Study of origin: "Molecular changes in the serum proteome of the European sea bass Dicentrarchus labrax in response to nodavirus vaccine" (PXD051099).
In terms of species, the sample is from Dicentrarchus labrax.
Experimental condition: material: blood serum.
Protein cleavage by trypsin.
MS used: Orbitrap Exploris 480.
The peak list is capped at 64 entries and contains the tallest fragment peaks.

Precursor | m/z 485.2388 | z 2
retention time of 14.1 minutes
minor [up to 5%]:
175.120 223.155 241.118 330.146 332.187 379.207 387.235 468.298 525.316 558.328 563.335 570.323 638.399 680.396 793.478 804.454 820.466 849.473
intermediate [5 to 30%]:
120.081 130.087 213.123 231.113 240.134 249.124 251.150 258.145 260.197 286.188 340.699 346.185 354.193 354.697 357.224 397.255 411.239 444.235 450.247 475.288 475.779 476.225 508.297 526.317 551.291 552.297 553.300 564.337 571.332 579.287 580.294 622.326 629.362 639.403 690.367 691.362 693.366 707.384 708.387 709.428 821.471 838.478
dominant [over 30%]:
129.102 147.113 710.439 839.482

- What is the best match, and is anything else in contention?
  EFAAM(+15.99)KEK
How sure: 99%
Competing matches: none in contention

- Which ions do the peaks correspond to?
  147.113 → y_1
551.291 → y_4
622.326 → y_5
693.366 → y_6
129.102 → y_1-18
130.087 → y_1-17
258.145 → y_2-18
558.328 → y_5-64
629.362 → y_6-64
330.146 → b_3-18
249.124 → a_2
476.225 → p-18^2
120.081 → F immonium
Probable co-eluting peptide: KEALQHIK, charge 2, m/z 483.79; its peaks: y_2 260.197, y_3 397.255, y_4 525.316, b_5 570.323, y_5 638.399, b_6 707.384, b_7 820.466, y_7 838.478